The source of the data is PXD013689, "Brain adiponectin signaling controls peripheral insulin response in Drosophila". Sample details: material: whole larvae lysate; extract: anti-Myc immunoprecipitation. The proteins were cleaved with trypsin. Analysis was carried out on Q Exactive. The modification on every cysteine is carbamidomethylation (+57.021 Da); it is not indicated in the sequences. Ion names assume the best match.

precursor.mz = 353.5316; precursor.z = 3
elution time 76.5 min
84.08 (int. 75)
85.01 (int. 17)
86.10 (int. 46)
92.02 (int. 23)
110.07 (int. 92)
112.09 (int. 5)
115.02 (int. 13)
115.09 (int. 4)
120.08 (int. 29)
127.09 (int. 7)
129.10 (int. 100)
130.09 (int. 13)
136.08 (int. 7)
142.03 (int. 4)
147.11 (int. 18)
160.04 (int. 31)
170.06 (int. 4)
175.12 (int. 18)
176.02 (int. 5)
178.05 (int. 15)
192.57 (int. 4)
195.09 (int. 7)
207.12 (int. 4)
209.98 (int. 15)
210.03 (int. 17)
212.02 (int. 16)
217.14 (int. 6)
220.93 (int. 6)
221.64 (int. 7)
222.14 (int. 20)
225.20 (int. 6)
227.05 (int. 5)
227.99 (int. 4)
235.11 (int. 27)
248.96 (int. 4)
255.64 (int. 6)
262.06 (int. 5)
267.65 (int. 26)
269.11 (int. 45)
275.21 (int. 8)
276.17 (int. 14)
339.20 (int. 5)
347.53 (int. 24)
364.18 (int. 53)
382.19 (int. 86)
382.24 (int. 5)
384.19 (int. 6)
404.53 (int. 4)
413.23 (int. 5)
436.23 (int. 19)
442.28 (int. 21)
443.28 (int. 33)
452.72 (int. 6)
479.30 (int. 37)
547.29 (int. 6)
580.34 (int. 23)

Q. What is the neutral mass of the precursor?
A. 1057.573 Da, calculated as (m/z − 1.00728) × 3.

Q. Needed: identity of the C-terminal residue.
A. That is lysine (K).

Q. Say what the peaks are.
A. y1 +K (147.11), y2 +K (275.21), y4 +GF (479.30), y5 +T (580.34), y6^2 +P (339.20), b2 +HM (269.11), b3 +L (382.19), y1-H2O (129.10), y1-NH3 (130.09), b3-H2O (364.18), p-H2O^3 (347.53), internal-FK (276.17), Imm-K-NH3 (84.08), Imm-L/I (86.10), Imm-H (110.07), Imm-F (120.08)

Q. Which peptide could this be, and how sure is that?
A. HMLPTGFKK (confidence 99%)

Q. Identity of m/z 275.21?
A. At m/z 275.21 the ion is y2, which denotes the last 2 residues (KK), charge 1+.